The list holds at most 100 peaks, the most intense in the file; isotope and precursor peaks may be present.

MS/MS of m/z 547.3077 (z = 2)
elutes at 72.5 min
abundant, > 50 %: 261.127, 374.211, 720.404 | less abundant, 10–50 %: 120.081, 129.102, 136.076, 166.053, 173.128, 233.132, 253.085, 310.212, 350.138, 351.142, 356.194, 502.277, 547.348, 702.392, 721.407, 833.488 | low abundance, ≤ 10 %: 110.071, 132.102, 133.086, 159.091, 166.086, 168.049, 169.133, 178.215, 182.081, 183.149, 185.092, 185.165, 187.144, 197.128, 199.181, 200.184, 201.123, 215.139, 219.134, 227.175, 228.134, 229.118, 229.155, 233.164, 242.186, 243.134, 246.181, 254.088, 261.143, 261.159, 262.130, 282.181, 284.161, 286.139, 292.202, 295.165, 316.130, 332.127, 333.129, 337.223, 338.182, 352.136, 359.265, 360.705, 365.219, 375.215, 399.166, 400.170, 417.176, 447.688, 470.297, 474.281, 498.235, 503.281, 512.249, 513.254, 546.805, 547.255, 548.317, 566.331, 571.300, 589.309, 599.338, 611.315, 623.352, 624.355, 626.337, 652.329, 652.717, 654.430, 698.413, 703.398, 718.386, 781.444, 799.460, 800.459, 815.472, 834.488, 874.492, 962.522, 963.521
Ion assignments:
132.102,y1 +L
219.134,y2 +S
356.194,y3 +H
566.331,y5 +PL
623.352,y6 +G
720.404,y7 +P
360.705,y7++
833.488,y8 +L
261.127,b2 +M(ox)L
374.211,b3 +L
962.522,b9
201.123,y2-H2O
338.182,y3-H2O
702.392,y7-H2O
815.472,y8-H2O
197.128,b2-CH4SO
310.212,b3-CH4SO
233.132,a2
199.181,int(LL-CO)
227.175,int(LL)
365.219,int(LPGP)
502.277,int(PGPLH)
589.309,int(PGPLHS)
110.071,imm. H
200.184,int(LL-CO) isotope
262.130,b2 isotope
375.215,b3 isotope
503.281,int(PGPLH) isotope
624.355,y6 isotope
703.398,y7-H2O isotope
721.407,y7 isotope
834.488,y8 isotope
963.521,b9 isotope
Sequences that fit:
* M(ox)LLPGPLHSL (0.99)
Mods: oxidation on M1 | Chemical formula: C50H84N12O13S | Source protein: Nesprin-2 (SYNE2, Q8WXH0)

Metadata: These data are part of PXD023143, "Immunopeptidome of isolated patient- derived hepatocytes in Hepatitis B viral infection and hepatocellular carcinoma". Biological source: Homo sapiens. Recorded for this sample: extract: HLA-I bound peptides (immunoprecipitation). Measurement was carried out with no protease digestion. Setup: Orbitrap Fusion Lumos, HCD.